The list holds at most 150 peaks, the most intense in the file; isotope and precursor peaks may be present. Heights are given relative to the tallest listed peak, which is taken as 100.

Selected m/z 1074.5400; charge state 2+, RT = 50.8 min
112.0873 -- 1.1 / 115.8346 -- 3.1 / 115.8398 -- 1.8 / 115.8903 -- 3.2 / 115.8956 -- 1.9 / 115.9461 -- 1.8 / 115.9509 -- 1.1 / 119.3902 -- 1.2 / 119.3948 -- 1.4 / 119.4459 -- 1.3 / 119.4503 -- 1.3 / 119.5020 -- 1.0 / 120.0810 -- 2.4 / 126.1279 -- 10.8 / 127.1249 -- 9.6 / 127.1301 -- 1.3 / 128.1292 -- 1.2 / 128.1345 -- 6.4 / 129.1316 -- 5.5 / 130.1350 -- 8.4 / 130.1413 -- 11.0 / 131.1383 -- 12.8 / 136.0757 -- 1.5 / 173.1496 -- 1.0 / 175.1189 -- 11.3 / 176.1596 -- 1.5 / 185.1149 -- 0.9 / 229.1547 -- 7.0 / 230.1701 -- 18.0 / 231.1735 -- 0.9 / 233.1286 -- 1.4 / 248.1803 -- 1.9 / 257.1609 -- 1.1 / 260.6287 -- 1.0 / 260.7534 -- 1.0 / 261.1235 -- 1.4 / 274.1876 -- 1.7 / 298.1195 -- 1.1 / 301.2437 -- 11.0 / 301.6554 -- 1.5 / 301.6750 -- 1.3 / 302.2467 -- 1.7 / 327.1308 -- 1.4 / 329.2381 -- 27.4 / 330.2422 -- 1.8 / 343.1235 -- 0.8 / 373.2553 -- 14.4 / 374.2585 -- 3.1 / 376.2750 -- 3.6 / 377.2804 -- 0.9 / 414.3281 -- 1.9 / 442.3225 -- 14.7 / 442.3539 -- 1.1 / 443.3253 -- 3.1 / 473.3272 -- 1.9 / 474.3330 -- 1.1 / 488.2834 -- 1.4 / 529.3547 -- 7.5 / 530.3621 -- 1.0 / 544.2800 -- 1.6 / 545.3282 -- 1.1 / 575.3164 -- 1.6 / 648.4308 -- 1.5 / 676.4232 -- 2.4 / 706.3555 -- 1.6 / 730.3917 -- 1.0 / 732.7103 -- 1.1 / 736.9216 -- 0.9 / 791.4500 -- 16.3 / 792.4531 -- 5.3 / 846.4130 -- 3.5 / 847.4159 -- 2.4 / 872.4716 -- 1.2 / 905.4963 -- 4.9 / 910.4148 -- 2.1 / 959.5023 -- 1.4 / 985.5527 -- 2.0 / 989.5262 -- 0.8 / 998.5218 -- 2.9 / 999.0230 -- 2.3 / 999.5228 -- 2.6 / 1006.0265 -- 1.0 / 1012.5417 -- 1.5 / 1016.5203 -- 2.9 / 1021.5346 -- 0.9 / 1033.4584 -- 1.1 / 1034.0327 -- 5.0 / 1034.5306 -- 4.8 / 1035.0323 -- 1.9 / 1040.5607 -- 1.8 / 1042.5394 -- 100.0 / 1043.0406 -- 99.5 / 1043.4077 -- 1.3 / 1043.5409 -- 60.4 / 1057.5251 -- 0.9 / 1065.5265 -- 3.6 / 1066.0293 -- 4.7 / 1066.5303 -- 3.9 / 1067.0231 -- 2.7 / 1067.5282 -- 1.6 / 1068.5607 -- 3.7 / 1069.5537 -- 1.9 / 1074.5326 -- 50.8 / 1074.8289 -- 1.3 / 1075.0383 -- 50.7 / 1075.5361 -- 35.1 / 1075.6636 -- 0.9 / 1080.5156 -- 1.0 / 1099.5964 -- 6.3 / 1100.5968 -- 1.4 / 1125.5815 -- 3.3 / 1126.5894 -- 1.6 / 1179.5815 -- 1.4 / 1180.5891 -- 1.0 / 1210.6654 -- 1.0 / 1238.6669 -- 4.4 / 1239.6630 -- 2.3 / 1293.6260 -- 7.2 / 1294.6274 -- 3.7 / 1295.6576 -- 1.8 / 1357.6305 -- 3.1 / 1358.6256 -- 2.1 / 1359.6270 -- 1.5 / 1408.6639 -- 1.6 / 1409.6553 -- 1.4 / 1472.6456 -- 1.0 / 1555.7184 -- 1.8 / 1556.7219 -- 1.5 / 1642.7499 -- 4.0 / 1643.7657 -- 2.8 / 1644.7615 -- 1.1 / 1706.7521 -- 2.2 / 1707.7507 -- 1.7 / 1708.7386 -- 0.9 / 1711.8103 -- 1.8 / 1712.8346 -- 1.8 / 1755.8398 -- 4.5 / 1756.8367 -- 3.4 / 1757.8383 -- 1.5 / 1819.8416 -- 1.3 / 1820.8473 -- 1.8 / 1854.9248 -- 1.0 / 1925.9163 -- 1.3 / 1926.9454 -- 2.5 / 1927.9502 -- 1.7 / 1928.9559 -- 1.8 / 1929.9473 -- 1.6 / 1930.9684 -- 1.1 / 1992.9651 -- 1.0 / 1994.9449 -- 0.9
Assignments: 175.1189 [y1 +R], 274.1876 [y2 +V], 373.2553 [y3 +V], 488.2834 [y4 +D], 575.3164 [y5 +S], 706.3555 [y6 +M], 910.4148 [y8 +GM[Oxidation]], 1080.5156 [y10 +GI], 1357.6305 [y12 +NY], 1472.6456 [y13 +D], 1706.7521 [y15 +SF], 1819.8416 [y16 +I], 329.2381 [b1 +[TMT6plex]-V], 442.3225 [b2 +I], 529.3547 [b3 +S], 676.4232 [b4 +F], 791.4500 [b5 +D], 905.4963 [b6 +N], 1068.5607 [b7 +Y], 1125.5815 [b8 +G], 1238.6669 [b9 +I], 257.1609 [y2-NH3], 846.4130 [y8-CH4SO], 959.5023 [y9-CH4SO], 1016.5203 [y10-CH4SO], 1179.5815 [y11-CH4SO], 1293.6260 [y12-CH4SO], 1555.7184 [y14-CH4SO], 1642.7499 [y15-CH4SO], 1755.8398 [y16-CH4SO], 1711.8103 [b14-CH4SO], 301.2437 [a1], 414.3281 [a2], 648.4308 [a4], 1040.5607 [a7], 1210.6654 [a9], 1042.5394 [p-CH4SO 2+], 1065.5265 [p-H2O 2+], 1074.5326 [p 2+], 112.0873 [immonium R-NH3], 120.0810 [immonium F], 136.0757 [immonium Y], 230.1701 [cleaved tag], 126.1279 [tag reporter], 127.1249 [tag reporter], 127.1301 [tag reporter], 128.1292 [tag reporter], 128.1345 [tag reporter], 129.1316 [tag reporter], 130.1350 [tag reporter], 130.1413 [tag reporter], 131.1383 [tag reporter], 231.1735 [cleaved tag isotope], 302.2467 [a1 isotope], 330.2422 [b1 isotope], 374.2585 [y3 isotope], 443.3253 [b2 isotope], 530.3621 [b3 isotope], 792.4531 [b5 isotope], 847.4159 [y8-CH4SO isotope], 1043.0406 [p-CH4SO 2+ isotope], 1043.5409 [p-CH4SO 2+ 2nd isotope], 1066.0293 [p-H2O 2+ isotope], 1066.5303 [p-H2O 2+ 2nd isotope], 1067.0231 [p-H2O 2+ 3rd isotope], 1075.0383 [p 2+ isotope], 1075.5361 [p 2+ 2nd isotope], 1126.5894 [b8 isotope], 1180.5891 [y11-CH4SO isotope], 1239.6630 [b9 isotope], 1294.6274 [y12-CH4SO isotope], 1358.6256 [y12 isotope], 1359.6270 [y12 2nd isotope], 1556.7219 [y14-CH4SO isotope], 1643.7657 [y15-CH4SO isotope], 1644.7615 [y15-CH4SO 2nd isotope], 1707.7507 [y15 isotope], 1756.8367 [y16-CH4SO isotope], 1757.8383 [y16-CH4SO 2nd isotope], 1820.8473 [y16 isotope]
Possible identities:
1. [TMT6plex]-VISFDNYGIGM[Oxidation]MSDVVR [strong]
Modified residues: a TMT 6/10/11-plex tag on the N-terminus and oxidation on M11; Chemical formula: C91[13C]4H151N22[15N]O29S2; Precursor error: +2.8 ppm; Bonds covered: 15 of 16; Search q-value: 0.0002

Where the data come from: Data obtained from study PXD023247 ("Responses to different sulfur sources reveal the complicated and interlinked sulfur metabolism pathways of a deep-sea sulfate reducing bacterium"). The sample was sourced from Oceanidesulfovibrio marinus. Sample details: run type: fraction series; strain: CS1; material: cells. Enzymatic digestion was performed using trypsin. Instrument = Q Exactive Plus; fragmentation = HCD.